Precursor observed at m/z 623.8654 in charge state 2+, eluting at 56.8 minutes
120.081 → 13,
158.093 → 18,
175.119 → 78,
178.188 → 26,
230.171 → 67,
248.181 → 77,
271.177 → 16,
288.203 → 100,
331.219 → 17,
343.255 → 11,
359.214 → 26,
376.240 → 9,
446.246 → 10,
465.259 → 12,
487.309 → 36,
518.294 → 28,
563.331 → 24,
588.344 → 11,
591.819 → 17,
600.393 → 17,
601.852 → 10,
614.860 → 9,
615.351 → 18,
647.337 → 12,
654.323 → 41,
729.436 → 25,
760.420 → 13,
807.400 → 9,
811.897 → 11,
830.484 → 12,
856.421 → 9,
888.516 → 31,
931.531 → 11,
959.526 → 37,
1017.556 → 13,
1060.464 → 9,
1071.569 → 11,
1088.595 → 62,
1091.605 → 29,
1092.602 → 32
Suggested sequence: EK[+229.1629]IETELR
Conf.: almost certain
Other contenders: nothing close
Calculated monoisotopic mass: 1245.7132 Da
Error: +2.5 ppm
Bonds covered: 6 of 7
Protein match: 14-3-3 protein zeta/delta (YWHAZ, P63104)
Taxon: Homo sapiens
Residues whose order the peaks leave open: E1-K2
Fragment assignments:
y1-NH3 158.093
y1 175.119
cleaved tag 230.171
y2-NH3 271.177
y2 288.203
b2 487.309
y4 518.294
b3 600.393
precursor-H2O++ 614.860
precursor-NH3++ 615.351
y5 647.337
b4 729.436
y6 760.420
b5 830.484
a6 931.531
b6 959.526

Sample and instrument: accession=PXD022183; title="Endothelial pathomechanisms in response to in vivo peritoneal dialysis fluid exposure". The material is from Homo sapiens. enzyme=trypsin. For these measurements the instrument was Q Exactive and fragmentation was done by HCD.